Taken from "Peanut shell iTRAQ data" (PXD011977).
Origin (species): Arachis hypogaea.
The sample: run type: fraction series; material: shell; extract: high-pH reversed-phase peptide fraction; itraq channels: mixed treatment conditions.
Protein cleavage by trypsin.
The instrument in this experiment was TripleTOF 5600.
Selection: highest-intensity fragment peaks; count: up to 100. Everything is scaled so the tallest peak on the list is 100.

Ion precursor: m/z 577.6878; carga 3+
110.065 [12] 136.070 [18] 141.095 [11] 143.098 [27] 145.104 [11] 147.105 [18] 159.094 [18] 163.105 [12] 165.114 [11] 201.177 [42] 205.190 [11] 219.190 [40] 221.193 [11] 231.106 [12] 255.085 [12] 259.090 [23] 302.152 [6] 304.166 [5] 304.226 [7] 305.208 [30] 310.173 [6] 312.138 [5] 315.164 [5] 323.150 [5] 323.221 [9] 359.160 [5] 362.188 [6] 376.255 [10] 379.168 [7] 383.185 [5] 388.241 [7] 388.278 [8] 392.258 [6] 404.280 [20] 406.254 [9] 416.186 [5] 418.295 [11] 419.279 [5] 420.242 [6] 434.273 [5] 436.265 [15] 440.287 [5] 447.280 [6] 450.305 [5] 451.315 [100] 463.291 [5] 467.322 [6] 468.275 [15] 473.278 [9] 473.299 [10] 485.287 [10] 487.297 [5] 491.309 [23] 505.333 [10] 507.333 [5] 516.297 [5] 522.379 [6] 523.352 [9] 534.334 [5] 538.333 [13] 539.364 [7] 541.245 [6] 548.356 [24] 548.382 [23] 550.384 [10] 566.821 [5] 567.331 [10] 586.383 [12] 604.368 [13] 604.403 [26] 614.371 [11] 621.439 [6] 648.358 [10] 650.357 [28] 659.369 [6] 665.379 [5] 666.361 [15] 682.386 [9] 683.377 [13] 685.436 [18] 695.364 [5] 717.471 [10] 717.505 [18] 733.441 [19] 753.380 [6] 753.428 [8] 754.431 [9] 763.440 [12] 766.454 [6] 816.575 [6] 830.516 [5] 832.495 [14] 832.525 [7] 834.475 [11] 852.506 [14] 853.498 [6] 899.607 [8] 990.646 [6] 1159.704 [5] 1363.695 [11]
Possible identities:
1. [iTRAQ8plex]-VSLLVTEAYK[iTRAQ8plex], 0.99
Formula: C66[13C]14H135N17[15N]2O22 | Theoretical neutral mass: 1730.0439 Da | Matched intensity: 20% | Bond coverage: 6 of 9 | Precursor neutral mass: 1730.042 Da | Order taken from the database: V5-A8
Peaks accounted for: [(305.208, "intact tag"), (404.280, "b_1"), (451.315, "y_1"), (473.299, "b_2-H2O"), (491.309, "b_2"), (586.383, "b_3-H2O"), (604.403, "b_3"), (614.371, "y_2"), (717.471, "b_4")]